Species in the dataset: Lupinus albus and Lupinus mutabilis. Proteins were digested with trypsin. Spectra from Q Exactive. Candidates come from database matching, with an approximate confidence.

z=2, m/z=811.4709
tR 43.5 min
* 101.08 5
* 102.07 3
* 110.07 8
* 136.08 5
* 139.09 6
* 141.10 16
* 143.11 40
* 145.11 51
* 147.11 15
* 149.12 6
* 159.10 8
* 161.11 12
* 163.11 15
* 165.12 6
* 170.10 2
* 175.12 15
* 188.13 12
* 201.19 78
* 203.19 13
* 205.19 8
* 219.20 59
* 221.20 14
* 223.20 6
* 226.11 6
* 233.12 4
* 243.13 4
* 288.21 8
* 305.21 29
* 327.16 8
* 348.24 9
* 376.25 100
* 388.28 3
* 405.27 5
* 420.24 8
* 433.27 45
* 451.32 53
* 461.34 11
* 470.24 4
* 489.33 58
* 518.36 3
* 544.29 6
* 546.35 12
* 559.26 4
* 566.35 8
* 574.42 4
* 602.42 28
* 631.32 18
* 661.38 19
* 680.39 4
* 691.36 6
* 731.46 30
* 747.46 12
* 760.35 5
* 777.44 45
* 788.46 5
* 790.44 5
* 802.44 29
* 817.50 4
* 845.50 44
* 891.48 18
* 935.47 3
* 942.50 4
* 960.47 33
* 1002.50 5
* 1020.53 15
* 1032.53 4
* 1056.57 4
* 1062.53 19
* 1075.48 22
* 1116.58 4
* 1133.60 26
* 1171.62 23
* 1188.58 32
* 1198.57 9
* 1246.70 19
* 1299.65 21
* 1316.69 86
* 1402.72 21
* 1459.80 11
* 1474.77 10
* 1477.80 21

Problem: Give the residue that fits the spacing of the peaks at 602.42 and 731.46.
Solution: The gap comes to 129.04. The residue that fits is glutamate (E), residue mass 129.04.

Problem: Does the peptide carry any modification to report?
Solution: Yes, this peptide has an iTRAQ 8-plex tag on the N-terminus and an iTRAQ 8-plex tag on K9.

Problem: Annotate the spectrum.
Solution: b_1 = 376.25, b_2 = 489.33, y_1 = 451.32, y_4 = 777.44, b_5 = 845.50, b_4 = 731.46, tag ion = 305.21, b_3 = 602.42, y_7 = 1133.60, b_8 = 1171.62, y_8 = 1246.70, y_5 = 891.48, y_6 = 1020.53, a_2 = 461.34, y_2 = 566.35, a_3 = 574.42, y_3 = 680.39, y_7-NH3 = 1116.58, a_5 = 817.50

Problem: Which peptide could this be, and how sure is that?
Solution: (itraq8)-AILENPNDK(itraq8)
Posterior probability: 99%
Another precursor seems to contribute: (itraq8)-QIDLSESGPQSR/2 at m/z 810.93, with y_5 = 544.29, b_2 = 546.35, y_6 = 631.32, b_3 = 661.38, y_9 = 960.47, y_11 = 1188.58